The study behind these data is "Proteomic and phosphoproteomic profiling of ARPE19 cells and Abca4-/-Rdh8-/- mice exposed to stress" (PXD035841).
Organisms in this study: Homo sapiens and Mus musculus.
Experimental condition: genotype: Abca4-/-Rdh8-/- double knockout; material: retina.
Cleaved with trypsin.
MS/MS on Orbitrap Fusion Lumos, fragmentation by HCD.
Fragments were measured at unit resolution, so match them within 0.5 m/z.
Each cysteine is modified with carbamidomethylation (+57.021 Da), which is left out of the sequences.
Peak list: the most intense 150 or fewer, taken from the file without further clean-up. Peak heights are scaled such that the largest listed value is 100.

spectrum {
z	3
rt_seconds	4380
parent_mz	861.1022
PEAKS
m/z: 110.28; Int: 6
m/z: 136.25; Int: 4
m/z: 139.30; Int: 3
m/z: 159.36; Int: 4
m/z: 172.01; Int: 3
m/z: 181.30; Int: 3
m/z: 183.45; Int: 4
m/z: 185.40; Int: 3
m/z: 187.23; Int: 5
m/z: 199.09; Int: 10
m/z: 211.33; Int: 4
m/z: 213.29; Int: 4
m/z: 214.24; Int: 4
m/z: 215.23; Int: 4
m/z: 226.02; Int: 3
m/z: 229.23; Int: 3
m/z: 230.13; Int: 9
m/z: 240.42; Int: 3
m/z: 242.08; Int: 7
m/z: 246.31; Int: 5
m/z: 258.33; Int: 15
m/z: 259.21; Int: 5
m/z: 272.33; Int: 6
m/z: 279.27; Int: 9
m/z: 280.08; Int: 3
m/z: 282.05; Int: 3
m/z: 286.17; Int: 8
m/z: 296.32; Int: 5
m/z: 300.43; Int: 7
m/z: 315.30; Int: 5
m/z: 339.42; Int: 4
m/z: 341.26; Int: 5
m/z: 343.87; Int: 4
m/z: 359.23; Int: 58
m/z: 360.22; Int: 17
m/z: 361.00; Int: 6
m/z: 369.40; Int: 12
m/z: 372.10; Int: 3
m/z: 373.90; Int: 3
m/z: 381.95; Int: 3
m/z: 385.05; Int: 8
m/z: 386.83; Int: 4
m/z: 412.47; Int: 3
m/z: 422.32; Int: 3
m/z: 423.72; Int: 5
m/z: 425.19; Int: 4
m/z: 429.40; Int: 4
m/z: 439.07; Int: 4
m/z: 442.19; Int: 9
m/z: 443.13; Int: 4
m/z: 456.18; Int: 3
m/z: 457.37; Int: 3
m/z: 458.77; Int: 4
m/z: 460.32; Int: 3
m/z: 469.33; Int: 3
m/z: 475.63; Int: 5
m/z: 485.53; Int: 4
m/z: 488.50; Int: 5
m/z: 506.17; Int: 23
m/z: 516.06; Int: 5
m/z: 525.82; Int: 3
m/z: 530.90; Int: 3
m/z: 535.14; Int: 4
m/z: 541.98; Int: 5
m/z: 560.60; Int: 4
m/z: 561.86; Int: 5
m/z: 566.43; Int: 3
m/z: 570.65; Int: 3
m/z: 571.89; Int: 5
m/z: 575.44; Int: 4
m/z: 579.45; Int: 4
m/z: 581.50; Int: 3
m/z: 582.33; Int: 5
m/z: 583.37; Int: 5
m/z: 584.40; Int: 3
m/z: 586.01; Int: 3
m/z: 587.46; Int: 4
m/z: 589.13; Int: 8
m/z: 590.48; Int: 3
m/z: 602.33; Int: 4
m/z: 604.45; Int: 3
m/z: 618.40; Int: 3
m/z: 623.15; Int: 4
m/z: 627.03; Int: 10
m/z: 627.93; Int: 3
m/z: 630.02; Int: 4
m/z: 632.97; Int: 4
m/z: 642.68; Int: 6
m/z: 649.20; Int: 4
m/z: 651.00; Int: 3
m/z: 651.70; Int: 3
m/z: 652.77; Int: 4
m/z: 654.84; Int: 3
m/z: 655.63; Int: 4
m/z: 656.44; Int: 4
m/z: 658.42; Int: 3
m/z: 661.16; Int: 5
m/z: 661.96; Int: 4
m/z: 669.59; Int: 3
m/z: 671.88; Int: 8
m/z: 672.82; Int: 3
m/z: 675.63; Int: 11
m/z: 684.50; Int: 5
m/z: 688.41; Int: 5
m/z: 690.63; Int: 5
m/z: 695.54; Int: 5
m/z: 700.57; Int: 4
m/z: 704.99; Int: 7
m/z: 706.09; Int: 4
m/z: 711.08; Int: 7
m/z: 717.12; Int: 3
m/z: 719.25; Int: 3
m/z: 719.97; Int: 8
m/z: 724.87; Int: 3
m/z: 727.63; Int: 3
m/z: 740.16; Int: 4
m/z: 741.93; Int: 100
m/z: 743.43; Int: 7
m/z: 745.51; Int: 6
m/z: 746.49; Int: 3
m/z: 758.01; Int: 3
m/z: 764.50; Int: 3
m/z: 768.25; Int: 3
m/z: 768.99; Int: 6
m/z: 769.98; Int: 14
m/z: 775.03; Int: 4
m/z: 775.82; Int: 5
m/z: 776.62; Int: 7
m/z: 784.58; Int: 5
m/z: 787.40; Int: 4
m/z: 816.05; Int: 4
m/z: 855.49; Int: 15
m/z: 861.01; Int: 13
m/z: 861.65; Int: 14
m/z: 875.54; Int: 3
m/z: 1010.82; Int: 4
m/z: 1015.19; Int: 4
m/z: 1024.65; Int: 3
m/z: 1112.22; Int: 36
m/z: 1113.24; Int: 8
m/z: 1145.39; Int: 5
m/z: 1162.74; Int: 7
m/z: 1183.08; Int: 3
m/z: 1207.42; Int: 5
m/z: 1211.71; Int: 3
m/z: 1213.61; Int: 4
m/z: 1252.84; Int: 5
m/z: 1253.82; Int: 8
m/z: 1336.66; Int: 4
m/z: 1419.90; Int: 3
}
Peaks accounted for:
* 359.23 = b3
* 506.17 = y9++ or b9-H2O++
* 360.22 = b3 isotope
* 855.49 = y8-H2O
* 627.03 = y12++
* 230.13 = a2
* 442.19 = y4
* 385.05 = y3
* 719.97 = y14++
* 589.13 = y5
* 745.51 = y7
* 688.41 = y6
* 746.49 = y7 isotope
* 456.18 = b4
Best match: CPTPPMMTLISVGGQHQGVFGLPR selected as M+1
Confidence: leaning
Runners-up: CPTPPMMTLISVGGQ(deam)HQGVFGLPR (doubtful)
Either deamidation, or the instrument picked a heavier isotope.
Organism: Mus musculus